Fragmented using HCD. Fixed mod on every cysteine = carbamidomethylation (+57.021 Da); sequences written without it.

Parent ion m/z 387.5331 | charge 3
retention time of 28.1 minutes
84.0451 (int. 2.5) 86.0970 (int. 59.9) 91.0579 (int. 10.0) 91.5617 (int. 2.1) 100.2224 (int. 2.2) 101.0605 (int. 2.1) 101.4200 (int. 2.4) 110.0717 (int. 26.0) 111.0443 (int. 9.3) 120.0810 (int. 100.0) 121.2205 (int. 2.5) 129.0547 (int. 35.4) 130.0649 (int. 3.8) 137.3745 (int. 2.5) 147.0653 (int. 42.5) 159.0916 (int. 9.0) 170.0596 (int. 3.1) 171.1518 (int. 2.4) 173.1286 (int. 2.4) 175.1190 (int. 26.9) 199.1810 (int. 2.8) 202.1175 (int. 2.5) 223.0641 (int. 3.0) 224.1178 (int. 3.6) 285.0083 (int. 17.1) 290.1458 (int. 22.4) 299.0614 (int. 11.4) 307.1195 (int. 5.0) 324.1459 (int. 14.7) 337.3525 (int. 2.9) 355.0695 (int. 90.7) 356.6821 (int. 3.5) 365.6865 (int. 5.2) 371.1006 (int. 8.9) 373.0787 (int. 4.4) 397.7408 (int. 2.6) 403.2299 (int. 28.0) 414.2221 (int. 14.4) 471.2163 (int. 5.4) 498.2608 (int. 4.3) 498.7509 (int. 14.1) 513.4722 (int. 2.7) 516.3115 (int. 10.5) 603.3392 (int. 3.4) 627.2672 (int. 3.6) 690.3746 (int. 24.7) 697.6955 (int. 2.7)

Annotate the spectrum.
{"86.10": "imm L/I", "110.07": "imm H", "120.08": "imm F", "159.09": "imm W", "175.12": "y1", "202.12": "y3++", "290.15": "y2", "324.15": "internal WH", "403.23": "y3", "414.22": "y7++", "471.22": "b3", "498.26": "y8-H2O++", "498.75": "y8-NH3++", "516.31": "y4", "603.34": "y5", "627.27": "b5-H2O", "690.37": "y6"}

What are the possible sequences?
FWHSSLIDR (confident)

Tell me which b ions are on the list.
b3.

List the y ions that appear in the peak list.
y1, y2, y3, y4, y5, y6 and y7.

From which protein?
Torsin-1A (TOR1A, O14656), residues 252 to 260.